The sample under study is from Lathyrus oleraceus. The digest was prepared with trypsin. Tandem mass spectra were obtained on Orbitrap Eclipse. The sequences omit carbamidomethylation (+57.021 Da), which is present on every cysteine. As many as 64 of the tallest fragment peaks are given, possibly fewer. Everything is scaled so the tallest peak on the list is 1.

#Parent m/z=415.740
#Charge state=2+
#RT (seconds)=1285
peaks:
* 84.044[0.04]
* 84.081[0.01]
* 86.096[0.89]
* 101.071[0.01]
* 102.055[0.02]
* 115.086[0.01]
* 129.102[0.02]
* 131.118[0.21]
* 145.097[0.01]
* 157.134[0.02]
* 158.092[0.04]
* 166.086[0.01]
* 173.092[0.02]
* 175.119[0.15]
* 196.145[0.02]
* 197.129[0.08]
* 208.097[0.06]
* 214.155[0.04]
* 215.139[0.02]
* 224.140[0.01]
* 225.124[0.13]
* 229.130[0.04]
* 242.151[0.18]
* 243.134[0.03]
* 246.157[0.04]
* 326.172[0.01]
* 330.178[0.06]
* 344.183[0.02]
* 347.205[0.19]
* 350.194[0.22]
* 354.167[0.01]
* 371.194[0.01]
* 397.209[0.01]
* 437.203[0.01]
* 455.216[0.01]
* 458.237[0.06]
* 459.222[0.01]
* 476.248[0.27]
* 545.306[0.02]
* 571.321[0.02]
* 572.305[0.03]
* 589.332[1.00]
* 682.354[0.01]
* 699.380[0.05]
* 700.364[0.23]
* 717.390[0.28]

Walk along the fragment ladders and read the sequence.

With a charge of 2+, the precursor at m/z 415.740 amounts to 829.465 Da as a neutral molecule.

y series read C-terminus first; origin at water plus a proton (19.018):
y1 175.119: +156.101 = R
y2 246.157: +71.038 = A
y3 347.205: +101.048 = T
y4 476.248: +129.043 = E
y5 589.332: +113.084 = L/I
y6 717.390: +128.058 = Q
Last y -> MH+ (whole peptide): 113.08 = L/I

Match: IQLETAR, calculated mass 829.466 Da. Caveat: nothing in these steps tells L from I.

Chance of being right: 99%
Assignments: immonium E-H2O at 84.044, immonium L/I at 86.096, immonium Q at 101.071, immonium E at 102.055, int(TA-CO) at 145.097, y1-NH3+ at 158.092, int(TA) at 173.092, y1+ at 175.119, a2+ at 214.155, int(LE-CO) at 215.139, b2-H2O+ at 224.140, b2-NH3+ at 225.124, y2-NH3+ at 229.130, b2+ at 242.151, int(LE) at 243.134, y2+ at 246.157, int(LET-H2O) at 326.172, y3-NH3+ at 330.178, int(LET) at 344.183, y3+ at 347.205, y6-H2O++ at 350.194, int(QLE) at 371.194, y4-H2O+ at 458.237, y4-NH3+ at 459.222, y4+ at 476.248, y5-H2O+ at 571.321, y5-NH3+ at 572.305, y5+ at 589.332, y6-H2O+ at 699.380, y6-NH3+ at 700.364, y6+ at 717.390